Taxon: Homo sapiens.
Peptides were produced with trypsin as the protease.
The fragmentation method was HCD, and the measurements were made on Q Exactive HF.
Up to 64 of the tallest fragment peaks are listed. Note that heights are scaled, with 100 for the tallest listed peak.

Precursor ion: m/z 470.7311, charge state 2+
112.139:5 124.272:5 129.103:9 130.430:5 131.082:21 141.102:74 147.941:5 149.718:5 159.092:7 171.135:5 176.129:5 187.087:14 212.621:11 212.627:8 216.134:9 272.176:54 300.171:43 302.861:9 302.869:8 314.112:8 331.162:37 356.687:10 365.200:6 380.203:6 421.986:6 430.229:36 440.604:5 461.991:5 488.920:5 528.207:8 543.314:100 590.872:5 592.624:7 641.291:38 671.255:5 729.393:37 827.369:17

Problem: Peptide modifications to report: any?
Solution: Yes, list phosphorylation on S6.

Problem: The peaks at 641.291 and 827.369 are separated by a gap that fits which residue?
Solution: The observed gap, 186.078, agrees with the residue mass of tryptophan (W), 186.079.

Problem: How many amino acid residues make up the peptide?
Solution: Residue count: 7.

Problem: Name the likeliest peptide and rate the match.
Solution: IWLVDS[+79.9663]K
ID confidence: near certain, 99%

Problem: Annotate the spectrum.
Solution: 129.103 (y1-H2O), 159.092 (Imm-W), 216.134 (y2-H3PO4), 272.176 (a2), 300.171 (b2), 314.112 (y2), 331.162 (y3-H3PO4), 365.200 (y6-H3PO4^2+), 430.229 (y4-H3PO4), 528.207 (y4), 543.314 (y5-H3PO4), 641.291 (y5), 729.393 (y6-H3PO4), 827.369 (y6)